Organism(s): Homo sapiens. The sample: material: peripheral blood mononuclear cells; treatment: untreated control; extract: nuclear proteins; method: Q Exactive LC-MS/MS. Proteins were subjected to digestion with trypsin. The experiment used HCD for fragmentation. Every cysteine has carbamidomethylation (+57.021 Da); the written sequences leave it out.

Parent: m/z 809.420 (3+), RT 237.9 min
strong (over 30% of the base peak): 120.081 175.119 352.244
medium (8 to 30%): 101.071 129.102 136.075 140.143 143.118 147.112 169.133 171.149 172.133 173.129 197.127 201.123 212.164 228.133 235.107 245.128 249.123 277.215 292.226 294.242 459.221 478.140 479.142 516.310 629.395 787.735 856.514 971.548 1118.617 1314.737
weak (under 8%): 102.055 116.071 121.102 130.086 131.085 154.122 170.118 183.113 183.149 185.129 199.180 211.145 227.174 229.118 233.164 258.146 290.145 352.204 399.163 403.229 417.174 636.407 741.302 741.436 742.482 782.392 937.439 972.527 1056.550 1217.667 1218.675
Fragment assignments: 175.119 -> y1 +R | 290.145 -> y2 +D | 403.229 -> y3 +L | 516.310 -> y4 +L | 629.395 -> y5 +L | 742.482 -> y6 +L | 856.514 -> y7 +N | 971.548 -> y8 +D | 1118.617 -> y9 +F | 1314.737 -> y11 +PV | 417.174 -> b4-H2O | 102.055 -> a1 | 249.123 -> a2 | 169.133 -> internal PV-CO | 173.129 -> internal SI-CO | 183.113 -> internal SI-H2O | 197.127 -> internal PV | 199.180 -> internal LL-CO | 201.123 -> internal SI | 227.174 -> internal LL | 228.133 -> internal NL | 229.118 -> internal LD | 245.128 -> internal FP | 459.221 -> internal PVFD | 101.071 -> imm. Q | 120.081 -> imm. F
Peptide: EFTGSQNSIFPVFDNLLLLDR via the M+1 peak
Estimated confidence: probable
Modifications: none
Chemical formula: C111H169N27O34
Theoretical neutral mass: 2424.2325 Da
Share of listed intensity explained: 57%
Bonds covered: 10 of 20
From protein: Vacuolar protein sorting-associated protein 33A (VPS33A, Q96AX1)
Residues: 212-232
Residues whose order the peaks leave open: E1-F10, P11-V12